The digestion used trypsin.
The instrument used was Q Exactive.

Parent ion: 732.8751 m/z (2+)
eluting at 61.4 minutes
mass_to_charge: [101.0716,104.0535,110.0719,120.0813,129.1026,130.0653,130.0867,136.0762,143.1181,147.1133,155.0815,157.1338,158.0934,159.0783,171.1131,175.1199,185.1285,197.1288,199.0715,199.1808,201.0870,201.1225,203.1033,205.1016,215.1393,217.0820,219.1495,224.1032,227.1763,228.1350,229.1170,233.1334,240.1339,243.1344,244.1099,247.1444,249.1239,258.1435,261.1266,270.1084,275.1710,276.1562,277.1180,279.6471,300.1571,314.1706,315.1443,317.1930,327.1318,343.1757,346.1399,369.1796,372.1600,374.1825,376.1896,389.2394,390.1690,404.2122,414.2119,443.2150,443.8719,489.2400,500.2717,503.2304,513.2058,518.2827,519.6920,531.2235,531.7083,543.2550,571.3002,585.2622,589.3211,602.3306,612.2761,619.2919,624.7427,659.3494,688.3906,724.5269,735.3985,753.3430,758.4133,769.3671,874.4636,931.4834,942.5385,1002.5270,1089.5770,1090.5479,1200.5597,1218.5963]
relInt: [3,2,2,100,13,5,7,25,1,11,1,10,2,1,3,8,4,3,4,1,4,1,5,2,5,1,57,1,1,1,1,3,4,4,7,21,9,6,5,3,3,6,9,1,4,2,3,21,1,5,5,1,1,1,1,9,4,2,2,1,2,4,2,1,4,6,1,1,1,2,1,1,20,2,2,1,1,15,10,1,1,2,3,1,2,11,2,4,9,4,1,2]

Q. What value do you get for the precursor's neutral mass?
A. Result 1463.736 Da; calc: (m/z − 1.00728) × 2.

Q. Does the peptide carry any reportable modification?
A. No, none to report.

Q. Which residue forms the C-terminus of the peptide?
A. Residue: lysine (K).

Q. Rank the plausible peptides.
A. VFESAGWVAELEK - almost certain, 99%

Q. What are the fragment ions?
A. 120.0813 -> immonium F, 129.1026 -> y1-H2O, 130.0867 -> y1-NH3, 143.1181 -> VA-CO internal, 147.1133 -> y1, 159.0783 -> SA internal, 171.1131 -> VA internal, 199.0715 -> ES-H2O internal, 201.0870 -> AE internal, 215.1393 -> EL-CO internal, 217.0820 -> ES internal, 219.1495 -> a2, 243.1344 -> EL internal, 244.1099 -> GW internal, 247.1444 -> b2, 249.1239 -> FE-CO internal, 258.1435 -> y2-H2O, 276.1562 -> y2, 277.1180 -> FE internal, 300.1571 -> VAE internal, 314.1706 -> AEL internal, 315.1443 -> AGW internal, 343.1757 -> GWV internal, 376.1896 -> b3, 389.2394 -> y3, 414.2119 -> AGWV internal, 443.2150 -> AELE internal, 500.2717 -> y4-H2O, 518.2827 -> y4, 589.3211 -> y5, 688.3906 -> y6, 874.4636 -> y7, 931.4834 -> y8, 1002.5270 -> y9, 1218.5963 -> y11